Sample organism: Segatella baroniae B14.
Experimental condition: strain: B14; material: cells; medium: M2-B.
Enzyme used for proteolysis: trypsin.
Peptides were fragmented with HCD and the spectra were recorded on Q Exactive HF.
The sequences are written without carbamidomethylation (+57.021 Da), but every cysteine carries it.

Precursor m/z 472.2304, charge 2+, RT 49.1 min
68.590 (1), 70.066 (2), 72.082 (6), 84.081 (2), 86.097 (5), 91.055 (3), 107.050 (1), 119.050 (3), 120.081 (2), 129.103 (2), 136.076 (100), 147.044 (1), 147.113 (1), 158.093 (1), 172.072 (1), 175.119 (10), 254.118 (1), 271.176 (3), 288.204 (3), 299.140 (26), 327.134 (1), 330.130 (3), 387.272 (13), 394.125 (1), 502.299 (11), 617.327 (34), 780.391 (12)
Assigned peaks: 72.082 Imm-V | 86.097 Imm-L/I | 136.076 Imm-Y | 158.093 y(1)-17 | 175.119 y(1) | 271.176 y(2)-17 | 288.204 y(2) | 299.140 a(2) | 327.134 b(2) | 330.130 DDV internal | 387.272 y(3) | 394.125 YDD internal | 502.299 y(4) | 617.327 y(5) | 780.391 y(6)
Ranking:
* YYDDVLR: 0.99
Elemental formula: C43H62N10O14; Monoisotopic mass: 942.4447 Da; Bond coverage: 6 of 6; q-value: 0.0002